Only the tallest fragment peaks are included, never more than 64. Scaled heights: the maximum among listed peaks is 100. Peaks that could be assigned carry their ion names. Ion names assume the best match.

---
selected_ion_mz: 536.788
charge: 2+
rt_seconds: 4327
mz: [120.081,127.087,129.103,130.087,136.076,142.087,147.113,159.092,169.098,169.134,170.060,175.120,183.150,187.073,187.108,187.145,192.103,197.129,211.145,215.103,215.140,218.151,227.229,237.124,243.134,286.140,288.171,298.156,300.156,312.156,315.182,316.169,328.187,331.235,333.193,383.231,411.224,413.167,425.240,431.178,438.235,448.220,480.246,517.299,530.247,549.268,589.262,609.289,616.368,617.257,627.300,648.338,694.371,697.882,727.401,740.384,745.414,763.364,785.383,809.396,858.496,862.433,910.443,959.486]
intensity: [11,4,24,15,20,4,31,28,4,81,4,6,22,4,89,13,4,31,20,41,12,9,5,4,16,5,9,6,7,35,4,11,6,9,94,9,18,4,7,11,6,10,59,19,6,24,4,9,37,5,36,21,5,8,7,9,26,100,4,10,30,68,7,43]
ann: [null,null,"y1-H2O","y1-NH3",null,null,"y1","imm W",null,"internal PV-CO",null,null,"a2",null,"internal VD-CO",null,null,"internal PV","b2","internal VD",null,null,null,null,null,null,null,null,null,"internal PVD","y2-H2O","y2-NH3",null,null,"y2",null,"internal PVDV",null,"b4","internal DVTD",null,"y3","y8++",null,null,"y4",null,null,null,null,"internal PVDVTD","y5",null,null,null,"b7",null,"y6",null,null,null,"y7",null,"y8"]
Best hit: IPVDVTDWK (very high)
Explained intensity: 72%
Backbone bonds with an ion: 8 of 8
Protein: Cysteine desulfurase (nfs1, Q1LYQ9)
Taxon: Danio rerio
Order not fixed by the main ion series: none

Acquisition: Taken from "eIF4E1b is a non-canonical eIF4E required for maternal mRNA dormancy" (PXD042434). The biological material was derived from Danio rerio. Protein cleavage by trypsin. Fragmentation was done with HCD.